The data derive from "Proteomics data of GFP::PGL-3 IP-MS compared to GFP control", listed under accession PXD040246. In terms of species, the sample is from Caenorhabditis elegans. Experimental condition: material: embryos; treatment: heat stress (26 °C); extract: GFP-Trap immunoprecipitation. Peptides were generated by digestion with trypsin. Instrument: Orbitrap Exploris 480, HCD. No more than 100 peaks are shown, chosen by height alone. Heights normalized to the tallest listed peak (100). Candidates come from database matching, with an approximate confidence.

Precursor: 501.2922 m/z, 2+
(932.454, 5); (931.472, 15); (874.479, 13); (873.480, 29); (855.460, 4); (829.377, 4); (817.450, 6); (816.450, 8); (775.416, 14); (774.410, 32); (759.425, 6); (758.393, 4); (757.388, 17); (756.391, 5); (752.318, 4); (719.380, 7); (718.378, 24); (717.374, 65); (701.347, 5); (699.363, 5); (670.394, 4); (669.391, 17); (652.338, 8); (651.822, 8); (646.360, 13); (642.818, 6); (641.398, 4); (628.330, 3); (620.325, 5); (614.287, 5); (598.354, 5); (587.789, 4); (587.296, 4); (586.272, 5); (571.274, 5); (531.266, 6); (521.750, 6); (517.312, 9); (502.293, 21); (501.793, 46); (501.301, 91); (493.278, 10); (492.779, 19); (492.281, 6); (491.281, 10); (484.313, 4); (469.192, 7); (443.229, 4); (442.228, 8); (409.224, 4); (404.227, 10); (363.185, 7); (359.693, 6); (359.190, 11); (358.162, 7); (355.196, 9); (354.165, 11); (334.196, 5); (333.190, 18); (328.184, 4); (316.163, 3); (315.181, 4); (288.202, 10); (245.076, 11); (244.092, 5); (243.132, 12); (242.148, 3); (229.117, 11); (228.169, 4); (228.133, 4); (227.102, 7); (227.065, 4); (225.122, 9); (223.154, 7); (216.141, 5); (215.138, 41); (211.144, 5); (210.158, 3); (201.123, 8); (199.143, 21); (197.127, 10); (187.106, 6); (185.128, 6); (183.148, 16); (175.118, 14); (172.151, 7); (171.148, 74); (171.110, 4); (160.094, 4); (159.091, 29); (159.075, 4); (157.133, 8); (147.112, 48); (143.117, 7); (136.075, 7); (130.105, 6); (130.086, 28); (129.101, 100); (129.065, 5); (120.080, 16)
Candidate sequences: {"KVQELAWK": "firm, 99%"}
Monoisotopic mass: 1000.5706 Da
Precursor error: -0.7 ppm
Intensity explained: 37%
Bond coverage: 7 of 7
Protein: E3 ubiquitin-protein ligase hecd-1 (hecd-1, V6CLA2)
Location: 954-961
Organism: Caenorhabditis elegans
Measured neutral mass: 1000.570 Da
Order taken from the database: none
Peaks accounted for: 129.101 is y1-18, 130.086 is y1-17, 130.105 is y1-18 isotope, 147.112 is y1, 159.091 is immonium W, 160.094 is immonium W isotope, 210.158 is b2-18, 211.144 is b2-17, 228.169 is b2, 315.181 is y2-18, 316.163 is y2-17, 333.190 is y2, 334.196 is y2 isotope, 404.227 is y3, 442.228 is internal QELA, 443.229 is internal QELA isotope, 492.779 is prec-17^2, 493.278 is prec-17^2 isotope, 517.312 is y4, 598.354 is b5, 641.398 is a6, 646.360 is y5, 669.391 is b6, 670.394 is b6 isotope, 756.391 is y6-18, 757.388 is y6-17, 758.393 is y6-17 isotope, 774.410 is y6, 775.416 is y6 isotope, 855.460 is b7, 873.480 is y7, 874.479 is y7 isotope